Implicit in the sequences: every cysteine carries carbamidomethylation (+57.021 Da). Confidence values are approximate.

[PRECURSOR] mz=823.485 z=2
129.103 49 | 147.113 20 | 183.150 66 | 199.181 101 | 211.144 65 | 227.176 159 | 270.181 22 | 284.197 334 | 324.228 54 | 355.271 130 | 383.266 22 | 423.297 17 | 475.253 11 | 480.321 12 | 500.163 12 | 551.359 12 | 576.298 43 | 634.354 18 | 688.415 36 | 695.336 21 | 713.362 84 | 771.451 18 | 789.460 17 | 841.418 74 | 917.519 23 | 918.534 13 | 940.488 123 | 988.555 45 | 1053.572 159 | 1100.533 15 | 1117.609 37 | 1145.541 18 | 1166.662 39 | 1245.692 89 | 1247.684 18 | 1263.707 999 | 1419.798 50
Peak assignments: y1 at 147.113, y4 at 475.253, y5 at 576.298, y6 at 713.362, y7 at 841.418, y8 at 940.488, y9 at 1053.572, y10 at 1166.662, y11 at 1263.707, y13 at 1419.798, b2 at 227.176, b3 at 284.197, b4 at 383.266, b5 at 480.321, y1-H2O at 129.103, y11-H2O at 1245.692, a2 at 199.181, a4 at 355.271, PI-CO internal at 183.150, PI internal at 211.144, LGV internal at 270.181, PII internal at 324.228, VPII internal at 423.297, PIIVQ internal at 551.359, PIIVQH internal at 688.415
Leading candidate: LLGVPIIVQHTQAEK
Assignment confidence: 99%
Mods: none
Chemical formula: C75H128N20O21
Monoisotopic mass: 1644.9563 Da
Matched intensity: 92%
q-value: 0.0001
Observed mass: 1644.955 Da
Order not shown by the fragments: Q12-E14

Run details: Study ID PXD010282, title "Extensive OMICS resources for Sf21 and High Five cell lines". The study's record names Spodoptera frugiperda and Trichoplusia ni. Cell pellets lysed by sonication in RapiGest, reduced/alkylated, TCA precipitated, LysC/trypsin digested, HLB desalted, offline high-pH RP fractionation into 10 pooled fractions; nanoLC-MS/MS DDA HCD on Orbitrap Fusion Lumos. Conditions of this sample: strain: High Five; material: cells; extract: tryptic peptides, high pH reversed-phase prefractionated; method: MaxQuant Andromeda peak list, HCD FTMS. The peptides result from digestion with trypsin. Fragment m/z values are singly charged equivalents where a charge could be assigned, and as recorded otherwise.